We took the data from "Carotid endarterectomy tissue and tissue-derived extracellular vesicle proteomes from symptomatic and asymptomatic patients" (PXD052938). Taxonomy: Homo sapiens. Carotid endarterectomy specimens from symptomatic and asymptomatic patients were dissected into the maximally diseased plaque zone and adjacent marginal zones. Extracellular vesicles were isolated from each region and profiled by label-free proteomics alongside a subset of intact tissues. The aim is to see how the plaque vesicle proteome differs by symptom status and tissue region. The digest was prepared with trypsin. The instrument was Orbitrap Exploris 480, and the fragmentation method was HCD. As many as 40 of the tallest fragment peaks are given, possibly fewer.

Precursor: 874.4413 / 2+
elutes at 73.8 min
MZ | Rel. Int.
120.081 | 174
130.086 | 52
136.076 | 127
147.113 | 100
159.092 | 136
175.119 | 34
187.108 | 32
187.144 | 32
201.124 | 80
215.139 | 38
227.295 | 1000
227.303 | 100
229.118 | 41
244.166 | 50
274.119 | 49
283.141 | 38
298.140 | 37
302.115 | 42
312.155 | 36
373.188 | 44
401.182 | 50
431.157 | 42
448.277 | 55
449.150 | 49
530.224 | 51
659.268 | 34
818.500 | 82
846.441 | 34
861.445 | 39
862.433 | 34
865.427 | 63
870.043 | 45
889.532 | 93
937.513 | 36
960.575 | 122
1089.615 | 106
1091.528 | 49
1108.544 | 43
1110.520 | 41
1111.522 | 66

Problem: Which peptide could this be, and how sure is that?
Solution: VN[+0.9840]WEEEAASGLLTSLK (prob. 98%)

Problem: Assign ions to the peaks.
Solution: 130.09 is y1-17 | 147.11 is y1 | 159.09 is immonium W | 187.11 is a2 | 373.19 is a3 | 401.18 is b3 | 431.16 is internal-N[+0.9840]WE | 448.28 is y4 | 530.22 is b4 | 659.27 is b5 | 818.50 is y8 | 889.53 is y9 | 960.58 is y10 | 1089.62 is y11